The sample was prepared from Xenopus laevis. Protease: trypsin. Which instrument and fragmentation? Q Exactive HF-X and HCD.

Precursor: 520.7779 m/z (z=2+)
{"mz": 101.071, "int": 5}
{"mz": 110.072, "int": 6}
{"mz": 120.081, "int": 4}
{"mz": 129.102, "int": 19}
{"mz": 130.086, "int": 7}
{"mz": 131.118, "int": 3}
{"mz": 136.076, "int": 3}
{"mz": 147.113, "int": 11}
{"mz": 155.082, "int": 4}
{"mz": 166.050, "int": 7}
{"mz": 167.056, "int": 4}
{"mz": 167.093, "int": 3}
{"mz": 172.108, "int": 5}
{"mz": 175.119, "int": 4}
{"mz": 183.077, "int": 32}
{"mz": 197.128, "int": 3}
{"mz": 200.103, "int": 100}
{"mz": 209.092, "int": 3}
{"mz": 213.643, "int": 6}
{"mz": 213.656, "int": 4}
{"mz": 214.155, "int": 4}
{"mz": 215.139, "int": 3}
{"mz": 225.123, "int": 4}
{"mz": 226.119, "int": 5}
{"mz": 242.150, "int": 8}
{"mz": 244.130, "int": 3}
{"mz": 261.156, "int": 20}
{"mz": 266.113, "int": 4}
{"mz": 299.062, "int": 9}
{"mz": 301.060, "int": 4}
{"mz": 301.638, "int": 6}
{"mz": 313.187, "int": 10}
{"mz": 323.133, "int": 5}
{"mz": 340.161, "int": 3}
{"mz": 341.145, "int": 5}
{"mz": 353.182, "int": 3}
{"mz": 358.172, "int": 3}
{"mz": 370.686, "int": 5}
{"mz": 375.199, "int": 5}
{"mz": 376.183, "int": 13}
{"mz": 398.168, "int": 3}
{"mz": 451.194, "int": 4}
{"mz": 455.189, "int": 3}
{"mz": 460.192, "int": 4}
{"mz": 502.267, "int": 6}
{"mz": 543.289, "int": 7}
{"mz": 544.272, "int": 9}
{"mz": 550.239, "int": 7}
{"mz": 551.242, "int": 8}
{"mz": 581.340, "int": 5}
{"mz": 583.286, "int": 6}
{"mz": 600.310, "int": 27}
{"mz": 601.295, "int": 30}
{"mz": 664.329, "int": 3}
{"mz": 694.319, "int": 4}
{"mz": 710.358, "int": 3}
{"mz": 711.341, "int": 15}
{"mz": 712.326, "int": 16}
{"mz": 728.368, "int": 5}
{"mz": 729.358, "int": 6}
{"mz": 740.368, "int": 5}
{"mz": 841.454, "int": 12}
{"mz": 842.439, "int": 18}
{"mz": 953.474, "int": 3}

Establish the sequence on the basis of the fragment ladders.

Since the precursor at m/z 520.7779 has charge 2+, its neutral mass is 1039.541 Da.

From the C-terminus, the y series, with water plus one proton (19.018) as its origin:
y1 147.113: +128.095 = K
y2 261.156: +114.043 = N
y3 375.199: +114.043 = N
y5 543.289: +168.090 = a mass that would fit A + P
y6 600.310: +57.021 = G
y7 728.368: +128.058 = Q
y8 841.454: +113.086 = L/I
How far from the last y ion to MH+? 199.09 = a mass that would fit A + Q

In the b series, reading runs from the N-terminus and begins at a proton (1.007):
b2 200.103: +199.096 = a mass that would fit A + Q
b3 313.187: +113.084 = L/I

So far the sequence reads {199.096}LQG{168.090}NNK, with masses in place of the unread parts. Leu and Ile weigh the same, so both are written L.

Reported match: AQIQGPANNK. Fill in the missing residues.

- AQ: calculated 199.096, observed 199.096
- PA: calculated 168.090, observed 168.090
Its calculated mass is 1039.541 Da, and the precursor gives 1039.541.

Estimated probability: 0.99
Assigned peaks: {"Imm-Q": 101.071, "y1-H2O": 129.102, "y1-NH3": 130.086, "y1": 147.113, "int GP": 155.082, "a2": 172.108, "b2-NH3": 183.077, "b2": 200.103, "int QI-CO": 214.155, "int GPA": 226.119, "int QI": 242.150, "y2-NH3": 244.130, "y2": 261.156, "b3": 313.187, "int GPAN": 340.161, "y3-NH3": 358.172, "y3": 375.199, "y5": 543.289, "y6-NH3": 583.286, "y6": 600.310, "y7-NH3": 711.341, "y7": 728.368, "y8": 841.454}